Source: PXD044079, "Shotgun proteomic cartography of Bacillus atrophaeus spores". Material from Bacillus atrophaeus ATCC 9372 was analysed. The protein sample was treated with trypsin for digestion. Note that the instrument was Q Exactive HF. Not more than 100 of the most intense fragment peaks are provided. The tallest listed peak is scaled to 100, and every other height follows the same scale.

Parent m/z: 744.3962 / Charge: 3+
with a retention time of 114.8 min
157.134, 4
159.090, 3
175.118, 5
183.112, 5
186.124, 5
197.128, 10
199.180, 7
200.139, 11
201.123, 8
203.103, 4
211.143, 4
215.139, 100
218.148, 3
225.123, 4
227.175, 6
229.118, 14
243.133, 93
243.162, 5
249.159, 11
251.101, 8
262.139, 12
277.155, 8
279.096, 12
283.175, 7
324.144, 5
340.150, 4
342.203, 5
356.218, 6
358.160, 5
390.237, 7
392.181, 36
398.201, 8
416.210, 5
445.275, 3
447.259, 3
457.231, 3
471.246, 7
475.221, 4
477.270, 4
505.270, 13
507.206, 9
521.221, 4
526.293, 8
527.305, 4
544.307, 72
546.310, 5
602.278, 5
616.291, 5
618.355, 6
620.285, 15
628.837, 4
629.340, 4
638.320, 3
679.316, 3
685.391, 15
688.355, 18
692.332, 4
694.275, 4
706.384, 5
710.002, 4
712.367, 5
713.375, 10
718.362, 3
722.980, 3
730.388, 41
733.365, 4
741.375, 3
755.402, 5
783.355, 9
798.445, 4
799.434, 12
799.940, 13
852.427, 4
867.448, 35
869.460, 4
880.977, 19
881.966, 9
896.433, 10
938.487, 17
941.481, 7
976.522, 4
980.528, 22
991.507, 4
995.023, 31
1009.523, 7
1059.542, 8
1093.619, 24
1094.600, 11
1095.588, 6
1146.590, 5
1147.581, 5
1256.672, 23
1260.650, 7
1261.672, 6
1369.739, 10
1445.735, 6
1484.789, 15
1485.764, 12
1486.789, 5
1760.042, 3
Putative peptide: LELDYLDLYLIHWPGKDK
How sure: 99%
Theoretical neutral mass: 2230.1674 Da; Error: -0.3 ppm; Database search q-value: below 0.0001; Source protein: Glyoxal/methylglyoxal reductase (BATR1942_14645, A0ABM5M157); Measured neutral mass: 2230.167 Da; Order not shown by the fragments: D17-K18
Peak labels:
  159.090 Imm-W
  186.124 int GK
  199.180 int LI-CO
  201.123 int LD-CO
  215.139 a2
  225.123 b2-H2O
  227.175 int LI
  229.118 int LD
  243.133 b2
  249.159 int YL-CO
  251.101 int DY-CO
  262.139 y2
  277.155 int YL
  279.096 int DY
  283.175 int PGK
  324.144 int HW
  340.150 int ELD-H2O
  342.203 int LDL
  356.218 b3
  358.160 int ELD
  390.237 y3
  392.181 int LDY
  398.201 int PGKD
  447.259 y4
  471.246 b4
  507.206 int DYLD
  521.221 int ELDY
  526.293 y5-H2O
  544.307 y5
  616.291 b5-H2O
  628.837 y10++
  629.340 y10++ M+1
  685.391 y11++
  712.367 y6-H2O
  713.375 y6-NH3
  730.388 y6
  799.434 y13++
  799.940 y13++ M+1
  867.448 y7
  880.977 y14++
  938.487 y15++
  976.522 b16-H2O++
  980.528 y8
  995.023 y16++
  1059.542 y17++
  1093.619 y9
  1256.672 y10
  1369.739 y11
  1484.789 y12